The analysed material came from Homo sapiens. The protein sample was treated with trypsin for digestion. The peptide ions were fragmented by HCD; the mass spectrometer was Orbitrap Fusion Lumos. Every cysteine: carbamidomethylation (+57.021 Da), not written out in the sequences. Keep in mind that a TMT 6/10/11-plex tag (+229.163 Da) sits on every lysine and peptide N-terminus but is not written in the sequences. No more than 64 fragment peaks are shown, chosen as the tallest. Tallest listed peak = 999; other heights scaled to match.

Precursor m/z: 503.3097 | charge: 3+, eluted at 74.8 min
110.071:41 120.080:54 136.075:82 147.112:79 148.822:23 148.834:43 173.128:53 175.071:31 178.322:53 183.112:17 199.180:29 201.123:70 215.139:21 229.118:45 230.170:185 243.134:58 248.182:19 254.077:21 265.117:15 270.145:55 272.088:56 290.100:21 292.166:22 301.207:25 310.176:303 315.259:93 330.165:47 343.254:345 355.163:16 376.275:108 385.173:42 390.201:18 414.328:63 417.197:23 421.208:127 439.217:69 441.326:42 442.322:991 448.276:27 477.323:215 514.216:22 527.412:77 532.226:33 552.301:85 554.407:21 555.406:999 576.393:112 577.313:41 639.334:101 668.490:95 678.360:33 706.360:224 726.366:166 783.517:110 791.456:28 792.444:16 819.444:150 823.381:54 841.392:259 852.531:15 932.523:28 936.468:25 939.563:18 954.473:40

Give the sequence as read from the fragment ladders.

The precursor at m/z 503.3097, charge 3+, has a neutral mass of 1506.907 Da.

y series (read from the C-terminus; start 19.018, water plus a proton):
y1 376.275: +357.257 = K(+229.16)
y2 477.323: +101.048 = T
y3 576.393: +99.070 = V
From the final y ion to the whole peptide (MH+): 931.52 = a gap that this step does not resolve

b series, read from the N-terminus, starting from a proton (1.007):
b1 301.207: +300.200 = A with the terminal +229.16
b2 448.276: +147.069 = F
b3 577.313: +129.037 = E
b4 706.360: +129.047 = E
b5 819.444: +113.084 = L/I
b6 932.523: +113.079 = L/I
The gap from the last b ion to the whole peptide (MH+, less water) is 557.38, which corresponds to a gap that this step does not resolve

So the match is AFEELLVTK, and its mass works out to 1506.906 Da. Caveat: nothing in these steps tells L from I.

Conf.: 0.99
Labelled peaks:
y1	376.275
y2	477.323
y3	576.393
b1	301.207
b2	448.276
b3	577.313
b4	706.360
b5	819.444
b6	932.523
imm(F)	120.080
tag ion	230.170